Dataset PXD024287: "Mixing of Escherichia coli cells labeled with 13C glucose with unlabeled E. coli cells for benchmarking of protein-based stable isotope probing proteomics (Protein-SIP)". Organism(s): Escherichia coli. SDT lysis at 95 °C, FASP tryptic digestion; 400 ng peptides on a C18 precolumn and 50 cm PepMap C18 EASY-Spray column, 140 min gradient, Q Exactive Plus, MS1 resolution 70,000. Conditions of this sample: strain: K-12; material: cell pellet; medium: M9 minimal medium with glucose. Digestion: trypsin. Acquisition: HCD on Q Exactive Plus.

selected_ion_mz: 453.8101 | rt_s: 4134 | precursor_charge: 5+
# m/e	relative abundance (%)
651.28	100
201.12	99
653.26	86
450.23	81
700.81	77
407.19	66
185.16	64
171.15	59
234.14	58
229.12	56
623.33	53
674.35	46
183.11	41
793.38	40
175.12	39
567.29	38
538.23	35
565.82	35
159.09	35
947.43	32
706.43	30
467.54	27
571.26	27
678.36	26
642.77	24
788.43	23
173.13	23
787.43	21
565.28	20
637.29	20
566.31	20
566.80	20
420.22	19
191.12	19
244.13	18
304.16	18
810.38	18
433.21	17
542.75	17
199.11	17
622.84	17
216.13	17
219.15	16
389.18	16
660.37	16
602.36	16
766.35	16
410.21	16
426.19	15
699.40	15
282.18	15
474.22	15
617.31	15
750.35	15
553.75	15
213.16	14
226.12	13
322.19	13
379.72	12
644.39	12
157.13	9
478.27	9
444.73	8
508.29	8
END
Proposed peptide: KYDMDLVVC[Carbamidomethyl]GHHQDFWSK
Match confidence: 0.99
PTMs: carbamidomethylation on C9
Calculated monoisotopic mass: 2264.0143 Da
Backbone bonds with an ion: 13 of 17
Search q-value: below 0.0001
From protein: Universal stress protein A (uspA, P0AED2)
Location: 101-118
Organism: Escherichia coli
Observed mass: 2264.014 Da
Annotation: 159.09 -> immonium W, 185.16 -> LV-CO internal, 201.12 -> DL-CO internal, 213.16 -> LV internal, 216.13 -> y2-H2O, 229.12 -> DL internal, 234.14 -> y2, 389.18 -> b3-H2O, 407.19 -> b3, 420.22 -> y3, 433.21 -> b7++, 467.54 -> y11+++, 474.22 -> y7++, 538.23 -> b4, 542.75 -> y8++, 553.75 -> b9-H2O++, 567.29 -> y4, 571.26 -> y9++, 642.77 -> y10-NH3++, 651.28 -> y10++, 653.26 -> b5, 700.81 -> y11++, 750.35 -> y12++, 766.35 -> b6, 810.38 -> y6, 947.43 -> y7